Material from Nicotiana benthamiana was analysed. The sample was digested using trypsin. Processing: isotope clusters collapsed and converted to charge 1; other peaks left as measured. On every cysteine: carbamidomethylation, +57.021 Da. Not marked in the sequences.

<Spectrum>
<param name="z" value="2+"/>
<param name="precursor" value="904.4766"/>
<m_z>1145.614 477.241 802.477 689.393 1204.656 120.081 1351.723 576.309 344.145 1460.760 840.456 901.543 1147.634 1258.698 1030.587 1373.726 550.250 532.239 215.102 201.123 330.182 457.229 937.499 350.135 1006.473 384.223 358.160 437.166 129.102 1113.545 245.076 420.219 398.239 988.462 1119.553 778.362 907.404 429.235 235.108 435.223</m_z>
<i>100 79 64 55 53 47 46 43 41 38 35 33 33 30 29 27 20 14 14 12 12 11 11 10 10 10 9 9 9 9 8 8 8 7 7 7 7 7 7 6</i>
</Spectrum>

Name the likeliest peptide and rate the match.
LSFSDIDEVILVGGSTR - 0.99

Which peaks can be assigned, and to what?
m/z 120.081: Imm-F
m/z 201.123: b2
m/z 235.108: internal SF
m/z 245.076: internal DE
m/z 330.182: b3-H2O
m/z 344.145: internal DID
m/z 350.135: internal FSD
m/z 358.160: internal IDE
m/z 420.219: y4
m/z 435.223: b4
m/z 437.166: internal SFSD
m/z 457.229: internal IDEV
m/z 477.241: y5
m/z 532.239: b5-H2O
m/z 550.250: b5
m/z 576.309: y6
m/z 689.393: y7
m/z 778.362: b7
m/z 802.477: y8
m/z 901.543: y9
m/z 907.404: b8
m/z 988.462: b9-H2O
m/z 1006.473: b9
m/z 1030.587: y10
m/z 1119.553: b10
m/z 1145.614: y11
m/z 1258.698: y12
m/z 1373.726: y13
m/z 1460.760: y14

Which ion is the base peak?
Assignment for m/z 1145.614: y11, i.e. the last 11 residues (DEVILVGGSTR), charge 1+.

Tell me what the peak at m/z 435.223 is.
m/z 435.223 = b4; the first 4 residues (LSFS), charge 1+.

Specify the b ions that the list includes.
b2, b4, b5, b7, b8, b9 and b10.

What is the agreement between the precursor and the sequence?
The error is +1.3 ppm, given a calculated m/z of 904.4754.